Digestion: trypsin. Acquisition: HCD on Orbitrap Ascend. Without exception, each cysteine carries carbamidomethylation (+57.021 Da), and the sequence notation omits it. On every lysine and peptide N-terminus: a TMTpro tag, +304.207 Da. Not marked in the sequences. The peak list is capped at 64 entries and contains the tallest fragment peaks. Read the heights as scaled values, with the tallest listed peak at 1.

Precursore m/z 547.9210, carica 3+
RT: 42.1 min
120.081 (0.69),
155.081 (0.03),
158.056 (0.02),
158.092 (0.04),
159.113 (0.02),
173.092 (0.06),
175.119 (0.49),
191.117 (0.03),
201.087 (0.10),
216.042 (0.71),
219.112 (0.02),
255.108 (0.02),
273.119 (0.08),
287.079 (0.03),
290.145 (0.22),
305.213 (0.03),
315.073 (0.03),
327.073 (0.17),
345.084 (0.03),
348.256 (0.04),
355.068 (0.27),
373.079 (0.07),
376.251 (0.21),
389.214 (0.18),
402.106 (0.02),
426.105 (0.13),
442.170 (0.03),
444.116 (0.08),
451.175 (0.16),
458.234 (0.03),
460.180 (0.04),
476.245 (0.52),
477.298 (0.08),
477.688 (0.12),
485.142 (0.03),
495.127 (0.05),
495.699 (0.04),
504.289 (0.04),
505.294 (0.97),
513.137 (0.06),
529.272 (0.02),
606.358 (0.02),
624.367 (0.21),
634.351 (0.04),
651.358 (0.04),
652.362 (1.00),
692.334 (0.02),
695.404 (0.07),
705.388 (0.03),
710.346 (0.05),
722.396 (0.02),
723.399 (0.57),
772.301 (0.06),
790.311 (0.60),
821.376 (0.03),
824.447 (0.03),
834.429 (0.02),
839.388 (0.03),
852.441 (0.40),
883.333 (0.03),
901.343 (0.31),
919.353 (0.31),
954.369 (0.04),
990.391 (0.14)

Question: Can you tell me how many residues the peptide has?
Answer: The peptide has 11 residues.

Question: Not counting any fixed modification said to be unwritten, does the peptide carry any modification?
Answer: Affirmative: phosphorylation on Y6.

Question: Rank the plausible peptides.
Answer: AEFAEY(+79.97)ASVDR
Confidence in the match: highly likely, 85%
Close rivals: AEFAEYAS(+79.97)VDR [less likely, 10%]
These differ only in where the modification sits.

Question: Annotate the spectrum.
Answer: {"Imm-F": 120.081, "y1-NH3": 158.092, "int(AE-CO)": 173.092, "y1": 175.119, "int(FA-CO)": 191.117, "int(AE)": 201.087, "Imm-Y(ph)": 216.042, "int(FA)": 219.112, "y2-NH3": 273.119, "int(Y(+79.97)A-CO)": 287.079, "y2": 290.145, "intact tag": 305.213, "int(Y(+79.97)A)": 315.073, "int(EY(+79.97)-CO)": 345.084, "a1": 348.256, "int(EY(+79.97)-H2O)": 355.068, "int(EY(+79.97))": 373.079, "b1": 376.251, "y3": 389.214, "int(Y(+79.97)AS)": 402.106, "int(AEY(+79.97)-H2O)": 426.105, "int(AEY(+79.97))": 444.116, "y7-H2O^2": 451.175, "y4-H2O": 458.234, "y7^2": 460.180, "y4": 476.245, "a2": 477.298, "y8^2": 495.699, "b2": 505.294, "y5-H2O": 529.272, "a3": 624.367, "b3-H2O": 634.351, "b3": 652.362, "a4": 695.404, "b4-H2O": 705.388, "b4": 723.399, "y6-H2O": 772.301, "y6": 790.311, "precursor^2": 821.376, "a5": 824.447, "b5-H2O": 834.429, "b5": 852.441, "y7-H2O": 901.343, "y7": 919.353, "y8": 990.391}

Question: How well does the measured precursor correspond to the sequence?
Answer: The theoretical value, m/z 547.9209, yields a relative error of +0.2 ppm.